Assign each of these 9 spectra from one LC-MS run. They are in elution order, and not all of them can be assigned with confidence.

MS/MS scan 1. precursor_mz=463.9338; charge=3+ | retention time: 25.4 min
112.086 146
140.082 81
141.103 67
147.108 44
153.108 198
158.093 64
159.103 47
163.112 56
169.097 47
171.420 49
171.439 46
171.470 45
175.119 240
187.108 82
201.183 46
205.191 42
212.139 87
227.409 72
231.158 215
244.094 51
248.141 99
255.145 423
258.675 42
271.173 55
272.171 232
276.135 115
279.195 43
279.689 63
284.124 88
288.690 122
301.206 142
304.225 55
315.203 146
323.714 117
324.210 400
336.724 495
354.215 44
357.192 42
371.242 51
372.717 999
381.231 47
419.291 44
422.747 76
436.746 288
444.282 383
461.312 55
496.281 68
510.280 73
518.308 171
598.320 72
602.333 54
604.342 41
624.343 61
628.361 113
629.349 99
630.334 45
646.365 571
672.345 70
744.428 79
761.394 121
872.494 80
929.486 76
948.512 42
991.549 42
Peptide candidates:
1. (+304.21)-RPAN(+0.98)QFVPR	0.99
Bond coverage: 8 of 8
Assignments: {"R-NH3 immonium": 112.09, "int PA-CO": 141.10, "y1-NH3": 158.09, "int PA": 169.10, "y1": 175.12, "b1++": 231.16, "int N(+0.98)Q": 244.09, "int QF-CO": 248.14, "y2-NH3": 255.15, "b2-NH3++": 271.17, "y2": 272.17, "int QF": 276.14, "b2++": 279.69, "int PAN(+0.98)": 284.12, "b3++": 315.20, "y3-NH3": 354.22, "y3": 371.24, "b4++": 372.72, "b5++": 436.75, "b1": 461.31, "b6++": 510.28, "y4": 518.31, "y5-NH3": 629.35, "y5": 646.37, "b4": 744.43, "y6": 761.39, "b5": 872.49, "y8": 929.49}

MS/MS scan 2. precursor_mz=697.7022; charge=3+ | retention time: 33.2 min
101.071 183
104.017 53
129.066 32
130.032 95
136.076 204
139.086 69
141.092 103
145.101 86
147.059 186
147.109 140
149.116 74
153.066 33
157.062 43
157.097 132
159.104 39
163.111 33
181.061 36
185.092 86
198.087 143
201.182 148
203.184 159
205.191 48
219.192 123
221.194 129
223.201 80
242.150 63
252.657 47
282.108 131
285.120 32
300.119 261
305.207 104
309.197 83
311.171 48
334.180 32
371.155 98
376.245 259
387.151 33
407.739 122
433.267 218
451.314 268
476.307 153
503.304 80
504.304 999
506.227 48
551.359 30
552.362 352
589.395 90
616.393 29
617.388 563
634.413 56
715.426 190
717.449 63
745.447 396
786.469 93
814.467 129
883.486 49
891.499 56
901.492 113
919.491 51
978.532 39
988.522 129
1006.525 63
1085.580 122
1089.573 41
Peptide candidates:
1. (+304.21)-AGALQC(+71.04)SPSDAYTK(+304.21)	0.90
Bond coverage: 13 of 13
Assignments: {"Q immonium": 101.07, "int GA": 129.07, "Y immonium": 136.08, "int SP-CO": 157.10, "int SP": 185.09, "int LQ": 242.15, "int PSD-H2O": 282.11, "int PSD": 300.12, "int PSDA": 371.16, "b1": 376.25, "int SPSD": 387.15, "b2": 433.27, "y1": 451.31, "a3": 476.31, "b3": 504.30, "y2": 552.36, "a4": 589.40, "b4": 617.39, "y3": 715.43, "a5": 717.45, "b5": 745.45, "y4": 786.47, "y5-H2O": 883.49, "a6": 891.50, "y5": 901.49, "b6": 919.49, "a7": 978.53, "y6": 988.52, "b7": 1006.53, "y7": 1085.58}

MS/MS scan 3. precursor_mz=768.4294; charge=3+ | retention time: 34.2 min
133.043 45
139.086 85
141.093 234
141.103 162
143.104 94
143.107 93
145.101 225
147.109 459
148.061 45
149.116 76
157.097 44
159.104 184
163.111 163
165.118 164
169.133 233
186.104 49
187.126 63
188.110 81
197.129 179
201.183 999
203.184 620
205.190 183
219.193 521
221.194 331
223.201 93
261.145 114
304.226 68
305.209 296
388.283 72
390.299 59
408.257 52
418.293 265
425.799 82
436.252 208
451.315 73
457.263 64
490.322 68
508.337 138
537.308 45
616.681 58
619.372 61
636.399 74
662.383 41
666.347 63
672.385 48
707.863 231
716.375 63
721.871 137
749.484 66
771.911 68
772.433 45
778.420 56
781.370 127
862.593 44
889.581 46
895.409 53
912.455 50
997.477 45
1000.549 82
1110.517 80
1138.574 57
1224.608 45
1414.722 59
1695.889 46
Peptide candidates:
1. (+304.21)-LK(+304.21)EC(+57.02)C(+57.02)DK(+304.21)PVLE	0.85
Bond coverage: 7 of 10
Assignments: {"C(cam) immonium": 133.04, "y1": 148.06, "y2": 261.15, "a1": 390.30, "b1": 418.29, "b2++": 425.80, "y4": 457.26, "b3++": 490.32, "b6++": 707.86, "b6": 1414.72}

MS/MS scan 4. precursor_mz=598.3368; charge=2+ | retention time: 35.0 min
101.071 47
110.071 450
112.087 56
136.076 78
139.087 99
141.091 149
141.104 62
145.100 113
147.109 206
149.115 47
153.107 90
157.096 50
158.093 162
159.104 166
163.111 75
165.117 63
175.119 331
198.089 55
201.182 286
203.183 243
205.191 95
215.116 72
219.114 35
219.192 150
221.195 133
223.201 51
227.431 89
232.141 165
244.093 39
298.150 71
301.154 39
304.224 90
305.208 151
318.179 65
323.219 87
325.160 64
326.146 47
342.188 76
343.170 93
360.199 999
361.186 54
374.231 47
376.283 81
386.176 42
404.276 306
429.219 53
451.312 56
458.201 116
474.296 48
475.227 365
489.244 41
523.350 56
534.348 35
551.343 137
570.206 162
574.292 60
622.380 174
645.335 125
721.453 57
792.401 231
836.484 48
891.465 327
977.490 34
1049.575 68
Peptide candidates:
1. (+304.21)-VFAVN(+0.98)QGR	0.99
Bond coverage: 7 of 7
Assignments: {"Q immonium": 101.07, "R-NH3 immonium": 112.09, "y1-NH3": 158.09, "y1": 175.12, "y2-NH3": 215.12, "int FA": 219.11, "y2": 232.14, "int N(+0.98)Q": 244.09, "int FAV": 318.18, "y3-H2O": 342.19, "y3-NH3": 343.17, "y3": 360.20, "a1": 376.28, "b1": 404.28, "y4-NH3": 458.20, "y4": 475.23, "a2": 523.35, "b2": 551.34, "y5": 574.29, "b3": 622.38, "y6": 645.34, "b4": 721.45, "y7": 792.40, "b5": 836.48}

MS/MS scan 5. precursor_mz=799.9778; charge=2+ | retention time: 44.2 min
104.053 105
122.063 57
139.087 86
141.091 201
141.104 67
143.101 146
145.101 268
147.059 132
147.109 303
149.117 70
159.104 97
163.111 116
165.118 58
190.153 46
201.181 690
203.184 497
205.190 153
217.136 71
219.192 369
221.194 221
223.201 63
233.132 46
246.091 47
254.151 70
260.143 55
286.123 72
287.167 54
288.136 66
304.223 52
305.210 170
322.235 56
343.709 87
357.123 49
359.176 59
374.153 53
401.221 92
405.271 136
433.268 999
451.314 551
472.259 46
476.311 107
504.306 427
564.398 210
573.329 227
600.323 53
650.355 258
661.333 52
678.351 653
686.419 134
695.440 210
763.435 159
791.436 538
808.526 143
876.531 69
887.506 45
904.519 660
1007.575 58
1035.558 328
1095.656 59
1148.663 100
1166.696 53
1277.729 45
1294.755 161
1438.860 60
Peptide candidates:
1. (+304.21)-QAC(+71.04)ILMIK(+304.21)	0.90
Bond coverage: 7 of 7
Assignments: {"M immonium": 104.05, "int AC(+71.04)": 246.09, "int C(+71.04)I-CO": 260.14, "int C(+71.04)I": 288.14, "cleaved tag": 305.21, "int C(+71.04)IL": 401.22, "a1": 405.27, "b1": 433.27, "y1": 451.31, "int AC(+71.04)IL": 472.26, "a2": 476.31, "b2": 504.31, "y2": 564.40, "a3": 650.36, "b3-NH3": 661.33, "b3": 678.35, "y3": 695.44, "a4": 763.44, "b4": 791.44, "y4": 808.53, "b5-NH3": 887.51, "b5": 904.52, "b6": 1035.56, "y6": 1095.66, "y7": 1166.70}

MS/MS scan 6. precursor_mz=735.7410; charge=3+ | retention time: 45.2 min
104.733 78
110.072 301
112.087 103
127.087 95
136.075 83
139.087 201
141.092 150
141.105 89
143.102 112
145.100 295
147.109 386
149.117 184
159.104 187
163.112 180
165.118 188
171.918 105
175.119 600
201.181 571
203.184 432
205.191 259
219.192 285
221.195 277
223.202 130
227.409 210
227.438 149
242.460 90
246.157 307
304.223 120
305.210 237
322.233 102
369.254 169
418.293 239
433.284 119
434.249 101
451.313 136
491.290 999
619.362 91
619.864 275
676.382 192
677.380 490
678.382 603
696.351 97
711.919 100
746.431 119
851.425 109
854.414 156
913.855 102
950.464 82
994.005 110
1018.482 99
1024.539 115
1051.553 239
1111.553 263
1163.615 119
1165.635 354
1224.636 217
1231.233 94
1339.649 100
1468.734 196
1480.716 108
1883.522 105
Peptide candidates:
1. (+304.21)-K(+304.21)EDISGIASC(+71.04)VFTR	0.70
Assignments: {"R-NH3 immonium": 112.09, "y1": 175.12, "cleaved tag": 305.21, "b1++": 369.25, "b3++": 491.29, "b6++": 619.86, "y5": 696.35, "b8++": 711.92, "b9-H2O++": 746.43, "y7": 854.41, "y8-NH3": 950.46, "y9": 1024.54, "y10": 1111.55, "y11": 1224.64, "y12": 1339.65, "y13": 1468.73}

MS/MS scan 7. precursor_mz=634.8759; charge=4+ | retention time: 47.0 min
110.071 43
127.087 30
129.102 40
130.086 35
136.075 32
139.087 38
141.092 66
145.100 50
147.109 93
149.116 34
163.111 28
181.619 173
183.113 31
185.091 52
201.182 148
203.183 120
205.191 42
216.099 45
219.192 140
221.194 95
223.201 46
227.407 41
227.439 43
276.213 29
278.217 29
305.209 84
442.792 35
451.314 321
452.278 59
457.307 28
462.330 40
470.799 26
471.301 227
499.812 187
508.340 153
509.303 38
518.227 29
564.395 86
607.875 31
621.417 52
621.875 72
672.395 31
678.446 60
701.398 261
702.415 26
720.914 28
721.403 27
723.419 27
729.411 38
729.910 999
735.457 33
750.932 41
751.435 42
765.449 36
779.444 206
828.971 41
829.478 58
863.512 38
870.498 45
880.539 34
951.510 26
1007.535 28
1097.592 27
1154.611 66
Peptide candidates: none found

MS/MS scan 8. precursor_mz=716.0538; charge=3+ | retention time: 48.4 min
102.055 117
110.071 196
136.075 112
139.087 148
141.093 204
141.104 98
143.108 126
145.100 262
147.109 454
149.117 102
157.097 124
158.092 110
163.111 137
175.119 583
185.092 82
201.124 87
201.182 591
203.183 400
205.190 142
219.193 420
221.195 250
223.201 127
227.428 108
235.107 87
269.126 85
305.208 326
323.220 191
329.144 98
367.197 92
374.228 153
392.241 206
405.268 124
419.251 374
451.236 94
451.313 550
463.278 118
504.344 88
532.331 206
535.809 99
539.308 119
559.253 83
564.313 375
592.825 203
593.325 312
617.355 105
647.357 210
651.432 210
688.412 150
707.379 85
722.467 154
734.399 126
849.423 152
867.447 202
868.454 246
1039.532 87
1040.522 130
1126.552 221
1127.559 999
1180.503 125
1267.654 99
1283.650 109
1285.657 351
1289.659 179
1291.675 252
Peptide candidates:
1. (+304.21)-NLN(+0.98)SDM(+15.99)DSILASLK(+304.21)	0.99
Bond coverage: 8 of 13
Assignments: {"cleaved tag": 305.21, "b1": 419.25, "y1": 451.31, "a2": 504.34, "b2": 532.33, "b3": 647.36, "y3": 651.43, "y4": 722.47, "b4": 734.40, "b5": 849.42, "b8-H2O": 1180.50}

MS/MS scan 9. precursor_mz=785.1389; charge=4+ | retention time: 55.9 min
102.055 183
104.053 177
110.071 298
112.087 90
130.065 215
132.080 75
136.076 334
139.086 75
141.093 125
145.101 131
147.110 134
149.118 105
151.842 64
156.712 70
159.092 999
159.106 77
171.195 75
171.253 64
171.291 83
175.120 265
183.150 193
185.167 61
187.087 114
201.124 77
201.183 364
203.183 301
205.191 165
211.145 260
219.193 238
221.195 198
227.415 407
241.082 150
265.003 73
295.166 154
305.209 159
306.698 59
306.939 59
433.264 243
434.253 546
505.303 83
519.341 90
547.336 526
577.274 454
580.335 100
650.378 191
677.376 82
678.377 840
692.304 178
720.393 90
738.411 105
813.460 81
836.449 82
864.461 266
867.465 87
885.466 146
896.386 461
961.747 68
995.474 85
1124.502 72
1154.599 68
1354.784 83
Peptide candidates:
1. (+304.21)-ELMWLSEK(+304.21)EEEEVGFDWSER picked at isotope +1	0.99
Bond coverage: 11 of 19
Assignments: {"E immonium": 102.06, "M immonium": 104.05, "R-NH3 immonium": 112.09, "W immonium": 159.09, "y1": 175.12, "int LS": 201.12, "b1": 434.25, "a2": 519.34, "b2": 547.34, "y4": 577.27, "a3": 650.38, "b3": 678.38, "y5": 692.30, "b8++": 813.46, "b4": 864.46, "y7": 896.39, "y8": 995.47, "y9": 1124.50}

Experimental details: Species sampled: Capra hircus. Conditions of this sample: strain: Anhui white goat; material: ovary; itraq mix: prepubertal and pubertal ovaries. Cleavage enzyme: trypsin. Analysis was carried out on Q Exactive HF.